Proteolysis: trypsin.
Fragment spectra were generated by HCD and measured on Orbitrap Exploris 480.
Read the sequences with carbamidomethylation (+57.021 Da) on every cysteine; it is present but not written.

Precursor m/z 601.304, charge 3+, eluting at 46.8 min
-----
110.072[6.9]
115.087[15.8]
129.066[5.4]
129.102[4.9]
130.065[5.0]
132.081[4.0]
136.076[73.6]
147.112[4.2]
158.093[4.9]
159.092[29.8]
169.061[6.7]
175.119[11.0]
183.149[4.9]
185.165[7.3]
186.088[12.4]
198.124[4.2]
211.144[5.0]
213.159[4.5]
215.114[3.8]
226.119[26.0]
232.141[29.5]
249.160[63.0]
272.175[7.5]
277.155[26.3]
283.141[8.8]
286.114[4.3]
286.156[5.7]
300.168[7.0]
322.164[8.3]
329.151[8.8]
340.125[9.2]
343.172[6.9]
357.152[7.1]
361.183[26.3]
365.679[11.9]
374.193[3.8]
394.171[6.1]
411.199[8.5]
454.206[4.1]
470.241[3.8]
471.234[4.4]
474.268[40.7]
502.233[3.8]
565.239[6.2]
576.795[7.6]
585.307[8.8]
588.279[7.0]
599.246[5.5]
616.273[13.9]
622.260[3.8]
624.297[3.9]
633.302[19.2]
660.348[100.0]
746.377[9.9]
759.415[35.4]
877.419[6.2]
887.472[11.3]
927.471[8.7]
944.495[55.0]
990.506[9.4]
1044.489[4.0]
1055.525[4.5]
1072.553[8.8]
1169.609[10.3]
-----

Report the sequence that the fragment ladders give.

For the precursor at m/z 601.304 in charge state 3+, the neutral mass is 1800.890 Da.

For the y series, read from the C-terminus and start from water plus a proton (19.018):
y1 175.119: +156.101 = R
y2 232.141: +57.022 = G
y3 361.183: +129.042 = E
y4 474.268: +113.085 = L/I
y5 660.348: +186.080 = W
y6 759.415: +99.067 = V
y7 887.472: +128.057 = Q
y8 944.495: +57.023 = G
y9 1072.553: +128.058 = Q
y10 1169.609: +97.056 = P
Spacing between the final y ion and MH+: 632.29 = an unassigned stretch

b ladder from the N-terminus, baseline proton = 1.007:
b2 277.155: +276.148 = a gap consistent with L/I + Y
b(n) 633.302: +356.147 = an unassigned stretch

These singly charged ions give only part of the sequence: [276.148][356.147]PQGQVWLEGR. Leu and Ile weigh the same, so both are written L.

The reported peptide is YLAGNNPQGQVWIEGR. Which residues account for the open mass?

276.148: YL, 276.147 by calculation
356.147: AGNN, 356.144 by calculation
Its calculated mass is 1800.891 Da, and the precursor gives 1800.890.

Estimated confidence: secure
Interpreted peaks: 660.348 [y(5)], 136.076 [Y immonium], 249.160 [a(2)], 944.495 [y(8)], 474.268 [y(4)], 759.415 [y(6)], 159.092 [W immonium], 232.141 [y(2)], 361.183 [y(3)], 277.155 [b(2)], 226.119 [PQ internal], 633.302 [b(6)], 616.273 [b(6)-NH3], 186.088 [QG internal], 887.472 [y(7)], 175.119 [y(1)], 1169.609 [y(10)], 1072.553 [y(9)], 283.141 [PQG internal], 585.307 [y(10)²⁺], 927.471 [y(8)-NH3], 411.199 [PQGQ internal], 322.164 [y(5)-NH3²⁺], 576.795 [y(10)-NH3²⁺], 272.175 [WI-CO internal], 357.152 [AGNN internal], 300.168 [WI internal], 343.172 [y(3)-H2O], 286.156 [VW internal], 129.066 [AG internal], 158.093 [y(1)-NH3], 1055.525 [y(9)-NH3], 471.234 [GQVW internal], 286.114 [GNN internal], 198.124 [PQ-CO internal], 454.206 [NNPQ internal], 215.114 [y(2)-NH3], 502.233 [b(5)-NH3]